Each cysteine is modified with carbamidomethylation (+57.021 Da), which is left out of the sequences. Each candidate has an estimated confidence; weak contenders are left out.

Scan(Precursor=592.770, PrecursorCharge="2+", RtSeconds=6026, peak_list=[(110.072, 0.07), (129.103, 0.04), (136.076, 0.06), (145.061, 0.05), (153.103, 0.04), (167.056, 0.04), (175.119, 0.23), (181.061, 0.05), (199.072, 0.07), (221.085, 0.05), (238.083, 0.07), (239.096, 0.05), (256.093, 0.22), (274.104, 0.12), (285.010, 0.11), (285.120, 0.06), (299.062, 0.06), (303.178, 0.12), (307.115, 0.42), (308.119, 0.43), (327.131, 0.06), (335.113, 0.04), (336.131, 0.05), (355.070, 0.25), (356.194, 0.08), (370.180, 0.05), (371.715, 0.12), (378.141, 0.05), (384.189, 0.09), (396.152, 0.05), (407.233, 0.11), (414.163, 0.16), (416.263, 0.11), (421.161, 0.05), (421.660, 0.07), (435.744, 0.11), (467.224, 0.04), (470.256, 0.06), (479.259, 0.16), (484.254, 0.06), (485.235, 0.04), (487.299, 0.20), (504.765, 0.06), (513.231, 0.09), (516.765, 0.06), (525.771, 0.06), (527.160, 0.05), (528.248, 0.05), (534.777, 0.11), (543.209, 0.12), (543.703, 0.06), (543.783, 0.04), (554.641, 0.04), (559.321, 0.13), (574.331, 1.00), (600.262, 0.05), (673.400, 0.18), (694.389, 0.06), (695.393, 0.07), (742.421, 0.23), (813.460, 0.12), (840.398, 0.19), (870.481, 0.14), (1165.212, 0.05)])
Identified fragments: 175.119 = y1+ +R | 303.178 = y2+ +Q | 416.263 = y3+ +L | 487.299 = y4+ +A | 574.331 = y5+ +S | 673.400 = y6+ +V | 840.398 = y7+ +S(ph) | 528.248 = y10++ +SGA | 274.104 = b3+ +(ac)-SSG | 742.421 = y7-H3PO4+ | 371.715 = y7-H3PO4++ | 813.460 = y8-H3PO4+ | 407.233 = y8-H3PO4++ | 870.481 = y9-H3PO4+ | 435.744 = y9-H3PO4++ | 479.259 = y10-H3PO4++ | 199.072 = b2-H2O+ | 256.093 = b3-H2O+ | 327.131 = b4-H2O+ | 414.163 = b5-H3PO4+ | 513.231 = b6-H3PO4+ | 600.262 = b7-H3PO4+ | 543.783 = precursor-H3PO4++ | 145.061 = int SG
Proposed peptide: (ac)-SSGAS(ph)VSALQR
ID confidence: 99%
Modified residues: acetylation on the N-terminus and phosphorylation on S5
Molecular formula: C44H78N15O21P
Calculated mass: 1183.5234 Da
Share of listed intensity explained: 54%
Bond coverage: 9 of 10
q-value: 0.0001
Measured neutral mass: 1183.525 Da
Stretches of unproven order: S2-G3

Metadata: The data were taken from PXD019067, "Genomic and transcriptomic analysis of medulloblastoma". Species: Mus musculus. The sample: material: cerebellar neural progenitor cells (primary culture); extract: phosphopeptides. Digestion protease: trypsin. For these measurements the instrument was LTQ Orbitrap Elite.